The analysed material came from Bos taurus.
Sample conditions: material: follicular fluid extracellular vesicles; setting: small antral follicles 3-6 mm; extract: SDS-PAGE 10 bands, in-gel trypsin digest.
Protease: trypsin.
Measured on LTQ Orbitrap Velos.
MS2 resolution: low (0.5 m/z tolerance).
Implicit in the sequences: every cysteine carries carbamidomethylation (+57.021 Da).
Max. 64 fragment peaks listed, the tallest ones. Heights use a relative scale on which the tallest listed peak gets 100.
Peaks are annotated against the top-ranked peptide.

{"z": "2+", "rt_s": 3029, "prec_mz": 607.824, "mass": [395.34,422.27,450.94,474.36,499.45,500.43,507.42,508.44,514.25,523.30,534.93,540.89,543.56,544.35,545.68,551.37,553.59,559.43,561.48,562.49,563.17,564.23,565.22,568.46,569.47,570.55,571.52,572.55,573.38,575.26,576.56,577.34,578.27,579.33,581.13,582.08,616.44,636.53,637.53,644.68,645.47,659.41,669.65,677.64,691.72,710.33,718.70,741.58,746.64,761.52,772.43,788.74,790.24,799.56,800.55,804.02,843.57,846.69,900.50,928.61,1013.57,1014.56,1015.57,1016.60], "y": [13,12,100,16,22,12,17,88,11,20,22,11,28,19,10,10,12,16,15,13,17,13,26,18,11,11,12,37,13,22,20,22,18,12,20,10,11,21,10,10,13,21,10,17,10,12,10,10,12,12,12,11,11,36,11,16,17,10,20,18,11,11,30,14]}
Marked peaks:
  395.34 y3
  523.30 y4
  636.53 y5
  799.56 y6
  928.61 y7
  572.55 y10^2
  637.53 y5 13C
  800.55 y6 13C
Best match: AGSAEYLKTFK (0.99)
Modified residues: none
Calculated monoisotopic mass: 1213.6343 Da
Backbone bonds with an ion: 6 of 10
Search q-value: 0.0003
From protein: Lactadherin (MFGE8, Q95114)
Neutral mass: 1213.633 Da